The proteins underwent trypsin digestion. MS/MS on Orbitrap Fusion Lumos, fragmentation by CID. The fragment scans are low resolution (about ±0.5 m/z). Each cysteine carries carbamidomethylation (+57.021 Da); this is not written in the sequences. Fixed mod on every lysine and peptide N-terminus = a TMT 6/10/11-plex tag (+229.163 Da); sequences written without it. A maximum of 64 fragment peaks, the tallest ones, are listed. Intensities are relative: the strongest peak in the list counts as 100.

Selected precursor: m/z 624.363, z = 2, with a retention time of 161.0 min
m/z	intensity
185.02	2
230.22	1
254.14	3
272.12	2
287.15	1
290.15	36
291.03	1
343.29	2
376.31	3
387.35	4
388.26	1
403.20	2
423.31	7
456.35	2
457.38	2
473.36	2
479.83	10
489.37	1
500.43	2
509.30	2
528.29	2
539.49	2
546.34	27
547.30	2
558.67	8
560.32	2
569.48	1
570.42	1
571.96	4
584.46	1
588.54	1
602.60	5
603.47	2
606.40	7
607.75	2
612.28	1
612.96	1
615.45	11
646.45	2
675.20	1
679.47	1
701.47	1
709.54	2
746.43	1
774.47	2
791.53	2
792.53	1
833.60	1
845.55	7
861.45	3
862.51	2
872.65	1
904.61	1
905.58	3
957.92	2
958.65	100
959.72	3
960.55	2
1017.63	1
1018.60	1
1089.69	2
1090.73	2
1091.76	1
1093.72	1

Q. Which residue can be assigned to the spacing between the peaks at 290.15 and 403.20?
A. The interval measures 113.05 and matches leucine or isoleucine (L/I), residue mass 113.08.

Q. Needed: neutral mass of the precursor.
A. 1246.711 Da, found by subtracting 1.00728 from the m/z and multiplying the difference by 2.

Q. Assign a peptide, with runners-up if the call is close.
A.
1. GLFVQALPSS | 99%

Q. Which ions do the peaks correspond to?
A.
mz,ion
272.12,y3-H2O
290.15,y3
403.20,y4
615.45,precursor-H2O^2+
646.45,b4
774.47,b5
845.55,b6
958.65,b7
959.72,b7 isotope

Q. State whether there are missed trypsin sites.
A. Zero missed sites.